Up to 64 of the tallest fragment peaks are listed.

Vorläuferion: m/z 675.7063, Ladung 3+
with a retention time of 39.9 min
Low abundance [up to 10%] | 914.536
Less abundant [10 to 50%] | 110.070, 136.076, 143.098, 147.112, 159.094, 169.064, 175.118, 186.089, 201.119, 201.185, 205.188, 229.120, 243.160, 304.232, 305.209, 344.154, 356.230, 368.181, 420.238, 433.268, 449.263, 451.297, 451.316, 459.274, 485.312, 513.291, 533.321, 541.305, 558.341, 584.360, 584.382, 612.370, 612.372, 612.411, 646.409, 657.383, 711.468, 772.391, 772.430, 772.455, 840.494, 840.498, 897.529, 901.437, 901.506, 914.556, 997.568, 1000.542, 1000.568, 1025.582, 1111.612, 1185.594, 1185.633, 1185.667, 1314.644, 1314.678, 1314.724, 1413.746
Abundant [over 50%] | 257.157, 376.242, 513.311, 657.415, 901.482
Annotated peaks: 513.311 -> b2, 257.157 -> b2^2+, 657.415 -> y6, 901.482 -> y8, 110.070 -> H immonium, 612.372 -> b3, 459.274 -> y4, 558.341 -> y5, 772.430 -> y7, 175.118 -> y1, 513.291 -> b7^2+, 356.230 -> b4^2+, 1185.633 -> y11, 485.312 -> a2, 840.494 -> b5, 1000.542 -> y9, 1413.746 -> y13, 449.263 -> b6^2+, 1025.582 -> b7, 186.089 -> internal GQ, 541.305 -> y5-NH3, 584.382 -> a3, 229.120 -> internal VE, 897.529 -> b6, 1314.678 -> y12
Ranked matches:
1) [iTRAQ8plex]-AHVVEGQVEDVVGNLR, probability 0.99
Modifications: an iTRAQ 8-plex tag on the N-terminus
Formula: C80[13C]7H145N26[15N]O28
Monoisotopic mass: 2024.0958 Da
Share of listed intensity explained: 53%
Bond coverage: 12 of 15
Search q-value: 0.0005
From protein: Laminin subunit beta 3 (LAMB3, A0ABI7W7U6)

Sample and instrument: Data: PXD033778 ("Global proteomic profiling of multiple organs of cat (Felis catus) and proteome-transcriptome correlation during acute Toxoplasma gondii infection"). Sample organism: Felis catus. Digested with trypsin. For these measurements the instrument was TripleTOF 5600.